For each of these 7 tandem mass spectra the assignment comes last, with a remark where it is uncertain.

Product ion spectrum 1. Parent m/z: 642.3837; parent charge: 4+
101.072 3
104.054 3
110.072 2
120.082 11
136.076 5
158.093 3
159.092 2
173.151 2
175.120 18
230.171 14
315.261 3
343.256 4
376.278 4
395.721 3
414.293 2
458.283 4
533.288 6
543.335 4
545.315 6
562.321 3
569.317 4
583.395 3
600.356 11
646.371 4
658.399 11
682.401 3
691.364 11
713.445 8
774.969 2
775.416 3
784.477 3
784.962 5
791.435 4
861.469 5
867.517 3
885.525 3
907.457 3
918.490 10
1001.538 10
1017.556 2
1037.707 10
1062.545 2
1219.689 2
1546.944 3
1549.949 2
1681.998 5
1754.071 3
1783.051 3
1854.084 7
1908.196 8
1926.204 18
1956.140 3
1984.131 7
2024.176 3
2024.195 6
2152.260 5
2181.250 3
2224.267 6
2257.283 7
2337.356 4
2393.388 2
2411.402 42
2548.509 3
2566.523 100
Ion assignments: no assignments
Candidate: unassigned

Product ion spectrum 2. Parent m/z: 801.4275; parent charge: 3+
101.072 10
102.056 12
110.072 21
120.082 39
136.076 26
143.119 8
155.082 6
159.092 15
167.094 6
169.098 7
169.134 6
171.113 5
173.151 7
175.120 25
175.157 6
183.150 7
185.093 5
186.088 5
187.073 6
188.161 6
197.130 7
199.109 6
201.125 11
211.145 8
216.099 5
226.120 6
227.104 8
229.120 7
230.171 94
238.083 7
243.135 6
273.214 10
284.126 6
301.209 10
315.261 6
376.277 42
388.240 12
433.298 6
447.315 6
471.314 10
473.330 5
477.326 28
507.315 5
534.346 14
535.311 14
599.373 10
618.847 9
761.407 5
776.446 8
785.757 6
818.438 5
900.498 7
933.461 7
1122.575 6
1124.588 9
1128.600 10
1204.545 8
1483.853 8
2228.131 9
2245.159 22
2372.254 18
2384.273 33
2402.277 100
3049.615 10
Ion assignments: 101.072 -> immonium Q; 102.056 -> immonium E; 120.082 -> immonium F; 136.076 -> immonium Y; 230.171 -> tag ion; 273.214 -> a1+; 301.209 -> b1+; 376.277 -> y1+; 388.240 -> b2+; 447.315 -> y2+; 507.315 -> a3+; 534.346 -> y3+; 535.311 -> b3+; 761.407 -> b5+; 776.446 -> y6+; 1204.545 -> b8+; 2402.277 -> precursor+
Candidate: [+229.1629]-ASFPEIYEVPLLGGQSAK[+229.1629] with a potassium ion in place of a proton (+37.956 Da) (unlocalised) (prob. 0.90)

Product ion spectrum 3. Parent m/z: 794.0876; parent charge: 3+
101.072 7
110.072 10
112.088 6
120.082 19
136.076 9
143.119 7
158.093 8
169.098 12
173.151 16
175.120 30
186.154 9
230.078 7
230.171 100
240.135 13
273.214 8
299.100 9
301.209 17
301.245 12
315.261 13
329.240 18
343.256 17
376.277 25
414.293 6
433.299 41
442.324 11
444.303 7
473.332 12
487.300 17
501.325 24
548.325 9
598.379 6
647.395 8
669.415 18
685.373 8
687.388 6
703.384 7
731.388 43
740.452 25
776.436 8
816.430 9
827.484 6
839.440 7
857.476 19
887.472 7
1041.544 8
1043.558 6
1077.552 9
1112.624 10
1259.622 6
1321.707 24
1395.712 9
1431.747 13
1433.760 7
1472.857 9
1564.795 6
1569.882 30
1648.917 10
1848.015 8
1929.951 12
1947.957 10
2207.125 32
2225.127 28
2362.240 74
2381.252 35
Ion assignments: 112.088 -> immonium R-NH3; 158.093 -> y1-NH3+; 175.120 -> y1+; 230.171 -> tag ion; 444.303 -> a2+; 501.325 -> a3+; 816.430 -> b6+; 887.472 -> b7+; 1041.544 -> b9-H2O+; 1077.552 -> y11+
Candidate: [+229.1629]-ELGATDAATEISEGSGLSVSVR isolated at M+2 (prob. 0.60); [+229.1629]-LADEPGHDIARPAAPWHAAR (prob. 0.05)

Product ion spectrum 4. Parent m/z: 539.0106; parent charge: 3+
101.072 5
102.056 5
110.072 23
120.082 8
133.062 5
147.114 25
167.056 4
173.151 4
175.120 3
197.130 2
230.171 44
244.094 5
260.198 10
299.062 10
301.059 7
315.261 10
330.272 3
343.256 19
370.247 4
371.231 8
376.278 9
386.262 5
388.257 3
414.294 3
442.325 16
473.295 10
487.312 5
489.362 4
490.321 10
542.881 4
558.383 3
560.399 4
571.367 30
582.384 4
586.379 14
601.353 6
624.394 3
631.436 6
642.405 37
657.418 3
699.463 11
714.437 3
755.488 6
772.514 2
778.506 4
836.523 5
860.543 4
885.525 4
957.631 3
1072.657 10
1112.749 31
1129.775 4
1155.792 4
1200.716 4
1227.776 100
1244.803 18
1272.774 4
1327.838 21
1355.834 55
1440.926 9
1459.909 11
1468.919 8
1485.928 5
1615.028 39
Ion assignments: 110.072 -> immonium H; 120.082 -> immonium F; 230.171 -> tag ion; 315.261 -> a1+; 343.256 -> b1+; 376.278 -> y1+; 487.312 -> b3+; 489.362 -> y2+; 558.383 -> a4+; 560.399 -> y3+; 586.379 -> b4+; 631.436 -> y4+; 699.463 -> b5+; 778.506 -> y5+; 836.523 -> b6+
Candidate: [+229.1629]-ISGVIHFAALK[+229.1629] isolated at M+1 (prob. 0.99)
Monoisotopic mass: 1613.0070 Da; Residues the ladder does not order: S2-G3

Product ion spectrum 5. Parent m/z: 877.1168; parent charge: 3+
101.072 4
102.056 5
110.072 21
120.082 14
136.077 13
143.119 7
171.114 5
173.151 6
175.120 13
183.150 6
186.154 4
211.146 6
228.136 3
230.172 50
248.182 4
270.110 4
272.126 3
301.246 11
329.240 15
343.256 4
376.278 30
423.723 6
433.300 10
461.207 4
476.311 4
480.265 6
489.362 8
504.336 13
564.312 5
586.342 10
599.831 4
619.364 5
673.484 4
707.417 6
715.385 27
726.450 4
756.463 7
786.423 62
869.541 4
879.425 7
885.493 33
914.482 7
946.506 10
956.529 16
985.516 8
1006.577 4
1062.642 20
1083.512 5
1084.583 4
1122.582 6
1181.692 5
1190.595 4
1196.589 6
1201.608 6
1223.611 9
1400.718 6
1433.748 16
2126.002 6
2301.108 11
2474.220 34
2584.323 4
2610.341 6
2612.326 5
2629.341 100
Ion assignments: no assignments
Candidate: no confident match

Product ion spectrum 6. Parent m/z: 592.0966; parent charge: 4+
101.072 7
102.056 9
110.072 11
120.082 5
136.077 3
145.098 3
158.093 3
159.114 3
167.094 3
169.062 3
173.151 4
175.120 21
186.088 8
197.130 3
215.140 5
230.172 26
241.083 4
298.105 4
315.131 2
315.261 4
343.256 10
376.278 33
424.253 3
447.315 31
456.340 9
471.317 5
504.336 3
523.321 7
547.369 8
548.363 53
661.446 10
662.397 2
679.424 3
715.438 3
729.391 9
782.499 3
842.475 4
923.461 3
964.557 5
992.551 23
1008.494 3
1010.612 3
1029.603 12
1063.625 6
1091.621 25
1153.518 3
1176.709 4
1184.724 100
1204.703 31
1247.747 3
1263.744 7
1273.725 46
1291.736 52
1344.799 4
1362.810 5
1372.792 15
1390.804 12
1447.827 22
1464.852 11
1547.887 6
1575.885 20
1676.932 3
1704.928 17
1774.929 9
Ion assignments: 101.072 -> immonium Q; 102.056 -> immonium E; 110.072 -> immonium H; 158.093 -> int GQ-CO; 186.088 -> int GQ; 197.130 -> int IT-H2O; 215.140 -> int IT; 230.172 -> tag ion; 315.131 -> int GQE; 376.278 -> y1+; 447.315 -> y2+; 548.363 -> y3+; 661.446 -> y4+; 662.397 -> b3-NH3+; 679.424 -> b3+; 964.557 -> a6+; 992.551 -> b6+; 1063.625 -> a7+; 1091.621 -> b7+; 1176.709 -> a8+; 1204.703 -> b8+; 1263.744 -> a9+; 1273.725 -> b9-H2O+; 1291.736 -> b9+; 1362.810 -> a10+; 1372.792 -> b10-H2O+; 1390.804 -> b10+; 1447.827 -> b11+; 1547.887 -> a12+; 1575.885 -> b12+; 1676.932 -> a13+; 1704.928 -> b13+
Candidate: [+229.1629]-VRH[+57.0215]PSEVLSVGQEITAK[+229.1629] (prob. 0.70)

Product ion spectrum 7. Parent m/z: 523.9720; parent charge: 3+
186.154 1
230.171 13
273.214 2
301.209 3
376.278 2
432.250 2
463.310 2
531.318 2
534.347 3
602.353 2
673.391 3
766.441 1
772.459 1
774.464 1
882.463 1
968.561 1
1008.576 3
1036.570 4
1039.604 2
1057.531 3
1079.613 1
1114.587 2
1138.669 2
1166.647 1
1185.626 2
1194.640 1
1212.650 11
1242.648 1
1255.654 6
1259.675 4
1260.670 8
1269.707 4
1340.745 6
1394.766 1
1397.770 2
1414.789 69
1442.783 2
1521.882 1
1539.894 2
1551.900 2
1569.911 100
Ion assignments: 230.171 -> tag ion; 273.214 -> a1+; 301.209 -> b1+; 376.278 -> y1+; 432.250 -> b2+; 463.310 -> y2+; 531.318 -> b3+; 534.347 -> y3+; 602.353 -> b4+; 673.391 -> b5+; 772.459 -> b6+; 968.561 -> y7+; 1008.576 -> a8+; 1036.570 -> b8+; 1039.604 -> y8+; 1138.669 -> y9+; 1166.647 -> a10+; 1194.640 -> b10+; 1269.707 -> y10+; 1569.911 -> precursor+
Candidate: [+229.1629]-AMVAAVLEASK[+229.1629] with a sodium ion in place of a proton (+21.982 Da) (unlocalised) (prob. 0.40)

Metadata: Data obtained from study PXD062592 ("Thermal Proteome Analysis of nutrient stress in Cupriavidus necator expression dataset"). organism=Cupriavidus necator H16. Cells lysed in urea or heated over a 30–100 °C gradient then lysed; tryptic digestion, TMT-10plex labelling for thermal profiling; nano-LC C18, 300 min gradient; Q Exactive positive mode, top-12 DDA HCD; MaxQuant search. Enzyme used for proteolysis: trypsin. Mass spectrometer used: Q Exactive. Peaks come from MaxQuant's processed lists, in which most multiply charged fragments are given as 1+.